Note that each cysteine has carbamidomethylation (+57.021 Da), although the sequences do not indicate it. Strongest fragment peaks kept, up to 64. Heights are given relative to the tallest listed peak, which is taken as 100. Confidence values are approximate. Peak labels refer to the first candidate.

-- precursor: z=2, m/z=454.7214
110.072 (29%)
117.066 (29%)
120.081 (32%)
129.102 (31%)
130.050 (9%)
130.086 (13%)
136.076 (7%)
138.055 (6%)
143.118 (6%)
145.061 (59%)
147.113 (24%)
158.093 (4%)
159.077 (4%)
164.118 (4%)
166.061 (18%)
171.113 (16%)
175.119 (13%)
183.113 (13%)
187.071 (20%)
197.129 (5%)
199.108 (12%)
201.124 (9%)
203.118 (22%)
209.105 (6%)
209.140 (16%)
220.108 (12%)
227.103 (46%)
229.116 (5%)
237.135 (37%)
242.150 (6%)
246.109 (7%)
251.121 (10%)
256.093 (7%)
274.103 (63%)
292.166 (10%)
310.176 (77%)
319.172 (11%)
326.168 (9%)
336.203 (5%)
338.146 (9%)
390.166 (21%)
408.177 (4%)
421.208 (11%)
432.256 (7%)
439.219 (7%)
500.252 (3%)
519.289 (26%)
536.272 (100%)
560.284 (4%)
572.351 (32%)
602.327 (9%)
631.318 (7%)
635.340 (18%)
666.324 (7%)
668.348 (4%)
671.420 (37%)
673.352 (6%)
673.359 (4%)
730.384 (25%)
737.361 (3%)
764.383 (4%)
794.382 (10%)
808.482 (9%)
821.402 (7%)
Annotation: 117.066 = a2; 129.102 = y1-H2O; 130.086 = y1-NH3; 136.076 = immonium Y; 145.061 = b2; 147.113 = y1; 159.077 = int. GE-CO; 187.071 = int. GE; 197.129 = int. VP; 199.108 = int. PE-CO; 201.124 = int. EV-CO; 227.103 = int. PE; 229.116 = int. EV; 246.109 = a3; 256.093 = b3-H2O; 274.103 = b3; 292.166 = y2-H2O; 310.176 = y2; 326.168 = int. EVP; 390.166 = int. PEY; 421.208 = y3-H2O; 439.219 = y3; 536.272 = y4; 635.340 = y5; 764.383 = y6; 821.402 = y7
Rank 1: SGEVPEYK
Confidence: 0.99
Mods: none
Monoisotopic mass: 907.4287 Da
Precursor mass error: -0.5 ppm
Intensity explained: 56%
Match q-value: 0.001
Stretches of unproven order: none

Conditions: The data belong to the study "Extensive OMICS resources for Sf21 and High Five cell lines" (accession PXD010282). Species listed for the study: Spodoptera frugiperda and Trichoplusia ni. Sample conditions: strain: Sf21; material: cells; extract: tryptic peptides, high pH reversed-phase prefractionated; method: MaxQuant Andromeda peak list, HCD FTMS. The digestion used trypsin. The software merged each recognised isotope cluster into one peak at charge 1.